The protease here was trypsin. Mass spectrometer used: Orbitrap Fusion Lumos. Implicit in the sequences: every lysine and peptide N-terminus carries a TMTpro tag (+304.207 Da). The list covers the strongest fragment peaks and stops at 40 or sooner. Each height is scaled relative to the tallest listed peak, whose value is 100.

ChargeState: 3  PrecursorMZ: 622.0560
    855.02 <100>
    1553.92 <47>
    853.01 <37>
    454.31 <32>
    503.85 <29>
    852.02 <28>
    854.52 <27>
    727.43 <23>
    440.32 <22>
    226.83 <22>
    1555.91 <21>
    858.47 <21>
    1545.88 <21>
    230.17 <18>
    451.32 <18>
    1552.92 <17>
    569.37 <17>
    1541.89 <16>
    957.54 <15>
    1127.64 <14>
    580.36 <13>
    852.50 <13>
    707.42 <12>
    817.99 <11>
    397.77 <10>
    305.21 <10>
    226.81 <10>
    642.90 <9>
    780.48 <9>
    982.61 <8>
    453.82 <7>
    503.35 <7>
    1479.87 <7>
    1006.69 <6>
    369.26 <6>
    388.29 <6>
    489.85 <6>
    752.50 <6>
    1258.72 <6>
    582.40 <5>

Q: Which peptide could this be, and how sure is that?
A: KGIVMFEK (confidence 99%)

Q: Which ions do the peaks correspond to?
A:
  305.21 tag ion
  369.26 b1++
  397.77 b2++
  451.32 y1
  454.31 b3++
  503.85 b4++
  569.37 b5++
  580.36 y2
  642.90 b6++
  707.42 b7++
  727.43 y3
  858.47 y4
  957.54 y5
  1006.69 b4
  1127.64 y7

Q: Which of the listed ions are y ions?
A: y1, y2, y3, y4, y5 and y7.

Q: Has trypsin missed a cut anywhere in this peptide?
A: The missed-cleavage count is 1, with no cut after K1.